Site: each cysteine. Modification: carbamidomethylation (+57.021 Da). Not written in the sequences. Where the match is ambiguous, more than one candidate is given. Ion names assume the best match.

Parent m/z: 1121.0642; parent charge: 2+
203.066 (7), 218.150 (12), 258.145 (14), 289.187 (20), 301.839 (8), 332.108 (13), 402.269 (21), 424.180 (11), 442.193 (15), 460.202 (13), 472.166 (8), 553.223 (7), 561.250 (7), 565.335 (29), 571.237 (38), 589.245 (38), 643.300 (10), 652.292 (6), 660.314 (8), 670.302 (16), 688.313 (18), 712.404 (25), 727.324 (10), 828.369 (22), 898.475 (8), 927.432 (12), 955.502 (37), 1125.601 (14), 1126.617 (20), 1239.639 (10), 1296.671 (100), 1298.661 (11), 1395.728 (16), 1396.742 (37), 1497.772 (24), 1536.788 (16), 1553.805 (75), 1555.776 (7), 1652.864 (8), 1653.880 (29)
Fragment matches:
* 218.150 = y2
* 289.187 = y3
* 402.269 = y4
* 565.335 = y5
* 712.404 = y6
* 898.475 = y7
* 955.502 = y8
* 1125.601 = y10
* 1239.639 = y11
* 1296.671 = y12
* 1395.728 = y13
* 1553.805 = y15
* 1652.864 = y16
* 258.145 = b3
* 460.202 = b5
* 589.245 = b6
* 688.313 = b7
* 1536.788 = y15-NH3
* 442.193 = b5-H2O
* 571.237 = b6-H2O
* 670.302 = b7-H2O
* 727.324 = b8-H2O
* 828.369 = b9-H2O
* 927.432 = b10-H2O
* 561.250 = a6
* 660.314 = a7
* 203.066 = SD internal
* 332.108 = SDE internal
Match: TGVSDEVGTVGNGLGWFYLAAK, firm, 99%
Mods: none
Formula: C102H153N25O32
Precursor error: +1.1 ppm
Intensity explained: 78%
Cleavages seen: 15 of 21
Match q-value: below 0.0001
Measured neutral mass: 2240.114 Da

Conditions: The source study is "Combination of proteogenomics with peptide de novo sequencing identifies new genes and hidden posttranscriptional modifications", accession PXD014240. Species of origin: Sordaria macrospora. Recorded for this sample: strain: R19027 (wild type); genotype: wild type; genome: PRJNA391581; material: mycelium; time: 7 days; medium: BMM liquid medium; method: trypsin digestion, pH 8. Peptides were produced with trypsin as the protease.